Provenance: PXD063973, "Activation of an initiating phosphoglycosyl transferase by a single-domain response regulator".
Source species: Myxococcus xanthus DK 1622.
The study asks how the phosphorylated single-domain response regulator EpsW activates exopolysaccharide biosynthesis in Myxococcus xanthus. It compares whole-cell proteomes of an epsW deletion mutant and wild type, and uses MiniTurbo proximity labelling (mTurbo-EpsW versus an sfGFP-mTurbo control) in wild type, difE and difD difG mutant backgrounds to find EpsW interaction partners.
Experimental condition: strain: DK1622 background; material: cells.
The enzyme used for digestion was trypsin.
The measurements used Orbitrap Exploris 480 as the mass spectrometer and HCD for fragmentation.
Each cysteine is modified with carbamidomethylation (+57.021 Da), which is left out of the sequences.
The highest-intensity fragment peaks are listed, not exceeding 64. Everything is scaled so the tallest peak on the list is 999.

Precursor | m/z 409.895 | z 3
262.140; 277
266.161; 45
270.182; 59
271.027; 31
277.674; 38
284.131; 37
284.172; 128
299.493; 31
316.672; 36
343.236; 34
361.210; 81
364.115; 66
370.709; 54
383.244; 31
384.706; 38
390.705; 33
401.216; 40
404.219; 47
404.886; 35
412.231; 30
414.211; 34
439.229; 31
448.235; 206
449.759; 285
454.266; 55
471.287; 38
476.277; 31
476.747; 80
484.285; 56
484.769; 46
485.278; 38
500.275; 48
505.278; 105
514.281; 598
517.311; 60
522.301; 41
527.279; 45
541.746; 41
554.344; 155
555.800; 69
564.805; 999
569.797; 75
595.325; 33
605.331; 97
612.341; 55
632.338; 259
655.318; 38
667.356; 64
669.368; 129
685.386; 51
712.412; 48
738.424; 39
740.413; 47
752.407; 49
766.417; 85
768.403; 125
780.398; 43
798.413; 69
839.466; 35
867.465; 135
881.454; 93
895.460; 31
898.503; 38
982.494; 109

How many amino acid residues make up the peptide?
Number of residues: 11.

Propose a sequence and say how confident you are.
{"VTEGRPNIVDK": "99%"}

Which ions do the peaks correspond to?
262.140 = y2 | 361.210 = y3 | 404.219 = p-NH3³⁺ | 449.759 = y8²⁺ | 505.278 = y9-H2O²⁺ | 514.281 = y9²⁺ | 555.800 = y10-H2O²⁺ | 564.805 = y10²⁺ | 685.386 = y6 | 867.465 = b8 | 898.503 = y8
Another precursor seems to contribute: LKTIQTGPEGQTVHK (4+), giving 284.172 = y2 | 343.236 = b3 | 484.285 = y4 | 669.368 = y6 | 798.413 = y7 | 895.460 = y8